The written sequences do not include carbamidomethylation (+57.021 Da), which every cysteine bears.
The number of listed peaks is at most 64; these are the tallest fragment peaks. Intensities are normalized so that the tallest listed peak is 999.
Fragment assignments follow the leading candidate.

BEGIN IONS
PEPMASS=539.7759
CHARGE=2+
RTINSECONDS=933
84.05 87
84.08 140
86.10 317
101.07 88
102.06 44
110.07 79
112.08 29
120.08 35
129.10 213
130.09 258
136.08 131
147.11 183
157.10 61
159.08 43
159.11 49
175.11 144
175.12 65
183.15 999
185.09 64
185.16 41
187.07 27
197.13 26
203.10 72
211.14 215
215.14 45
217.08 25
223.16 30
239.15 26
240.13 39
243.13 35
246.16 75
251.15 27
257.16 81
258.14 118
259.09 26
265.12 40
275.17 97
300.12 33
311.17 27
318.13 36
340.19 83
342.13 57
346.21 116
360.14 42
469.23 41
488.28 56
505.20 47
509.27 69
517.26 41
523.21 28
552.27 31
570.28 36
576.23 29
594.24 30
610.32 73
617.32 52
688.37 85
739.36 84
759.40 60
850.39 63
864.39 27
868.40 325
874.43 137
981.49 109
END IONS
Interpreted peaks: Imm-E-H2O 84.05, Imm-K-NH3 84.08, Imm-L/I 86.10, Imm-Q 101.07, Imm-E 102.06, y1-H2O 129.10, y1-NH3 130.09, Imm-Y 136.08, y1 147.11, a2 183.15, b2 211.14, internal IE-CO 215.14, internal IE 243.13, y2-H2O 257.16, y2-NH3 258.14, internal EE 259.09, internal TY 265.12, y2 275.17, b3 340.19, internal EET-H2O 342.13, y3 346.21, internal EET 360.14, b4 469.23, y4 509.27, internal EETY 523.21, b5-H2O 552.27, b5 570.28, y5 610.32, y6 739.36, y7-H2O 850.39, y7 868.40, y8 981.49
Suggested sequence: PIEETYAQK (very high, 99%)
Modified residues: none; Calculated mass: 1077.5342 Da; Explained intensity: 73%; Bonds covered: 8 of 8; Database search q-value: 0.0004

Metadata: Enzymatic digestion was performed using trypsin. Precursor fragmentation: HCD.